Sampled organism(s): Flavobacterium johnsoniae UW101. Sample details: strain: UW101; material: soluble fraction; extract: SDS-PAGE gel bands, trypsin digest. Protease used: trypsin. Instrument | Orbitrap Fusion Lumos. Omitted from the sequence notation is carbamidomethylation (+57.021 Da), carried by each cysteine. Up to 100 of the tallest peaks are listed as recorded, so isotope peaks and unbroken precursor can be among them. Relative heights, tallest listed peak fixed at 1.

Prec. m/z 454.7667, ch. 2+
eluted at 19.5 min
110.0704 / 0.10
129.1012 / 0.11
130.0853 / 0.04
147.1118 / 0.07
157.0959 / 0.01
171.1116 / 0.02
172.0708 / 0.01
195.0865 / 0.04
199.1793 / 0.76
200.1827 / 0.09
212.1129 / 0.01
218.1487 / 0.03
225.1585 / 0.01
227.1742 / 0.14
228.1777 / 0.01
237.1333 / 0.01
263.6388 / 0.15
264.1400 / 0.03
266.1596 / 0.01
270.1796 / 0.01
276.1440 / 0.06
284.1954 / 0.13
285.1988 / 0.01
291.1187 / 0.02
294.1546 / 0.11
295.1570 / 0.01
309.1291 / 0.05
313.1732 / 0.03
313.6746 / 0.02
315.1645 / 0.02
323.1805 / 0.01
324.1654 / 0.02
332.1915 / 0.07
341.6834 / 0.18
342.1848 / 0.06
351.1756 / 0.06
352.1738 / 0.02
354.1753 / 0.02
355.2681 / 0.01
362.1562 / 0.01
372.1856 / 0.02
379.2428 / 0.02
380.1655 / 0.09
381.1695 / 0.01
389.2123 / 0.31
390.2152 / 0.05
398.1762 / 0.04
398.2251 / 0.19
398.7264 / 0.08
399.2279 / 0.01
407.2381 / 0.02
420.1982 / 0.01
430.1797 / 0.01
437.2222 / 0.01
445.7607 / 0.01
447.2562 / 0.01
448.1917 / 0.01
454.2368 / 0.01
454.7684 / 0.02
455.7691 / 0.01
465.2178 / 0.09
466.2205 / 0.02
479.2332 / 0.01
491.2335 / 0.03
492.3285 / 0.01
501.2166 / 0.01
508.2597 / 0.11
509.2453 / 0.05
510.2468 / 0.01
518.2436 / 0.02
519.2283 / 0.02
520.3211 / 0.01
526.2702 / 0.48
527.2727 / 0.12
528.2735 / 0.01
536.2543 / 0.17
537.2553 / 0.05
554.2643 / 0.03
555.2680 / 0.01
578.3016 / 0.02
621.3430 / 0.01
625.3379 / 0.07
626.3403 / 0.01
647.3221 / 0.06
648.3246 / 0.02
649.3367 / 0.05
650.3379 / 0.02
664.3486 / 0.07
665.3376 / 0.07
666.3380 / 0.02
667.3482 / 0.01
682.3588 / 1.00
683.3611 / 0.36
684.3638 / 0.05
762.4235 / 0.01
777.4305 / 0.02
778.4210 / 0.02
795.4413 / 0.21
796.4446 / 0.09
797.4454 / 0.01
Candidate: IIGVHGNAK
Est. probability: 99%
Other candidates: none
Elemental formula: C40H69N13O11; Theoretical neutral mass: 907.5240 Da; Error: -5.6 ppm; Intensity explained: 83%; Cleavages seen: 8 of 8; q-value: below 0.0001; Taxon: Flavobacterium johnsoniae; Precursor neutral mass: 907.519 Da; Order taken from the database: none
Marked peaks:
682.3588	y(7)
199.1793	a(2)
526.2702	y(5)
683.3611	y(7)+i
389.2123	y(4)
795.4413	y(8)
398.2251	y(8)^2
341.6834	y(7)^2
263.6388	y(5)^2
227.1742	b(2)
284.1954	b(3)
527.2727	y(5)+i
129.1012	y(1)-H2O
294.1546	internal-GVH
110.0704	Imm-H
796.4446	y(8)+i
380.1655	internal-HGNA
200.1827	a(2)+i
398.7264	y(8)^2+i
665.3376	y(7)-NH3
625.3379	y(6)
147.1118	y(1)
332.1915	y(3)
351.1756	internal-GVHG
342.1848	y(7)^2+i
390.2152	y(4)+i
509.2453	y(5)-NH3
309.1291	internal-HGN
684.3638	y(7)+2i
195.0865	internal-HG
130.0853	y(1)-NH3
313.1732	y(6)^2
218.1487	y(2)
264.1400	y(5)^2+i
778.4210	y(8)-NH3
666.3380	y(7)-NH3+i
454.7684	prec^2
171.1116	internal-IG
407.2381	internal-IGVH
372.1856	y(4)-NH3
315.1645	y(3)-NH3
313.6746	y(6)^2+i
510.2468	y(5)-NH3+i
797.4454	y(8)+2i
626.3403	y(6)+i
520.3211	b(5)
381.1695	internal-HGNA+i
285.1988	b(3)+i
295.1570	internal-GVH+i
528.2735	y(5)+2i
228.1777	b(2)+i
270.1796	internal-IGV
157.0959	internal-GV
762.4235	b(8)
237.1333	internal-VH
172.0708	internal-GN
399.2279	y(8)^2+2i
492.3285	a(5)
445.7607	prec-H2O^2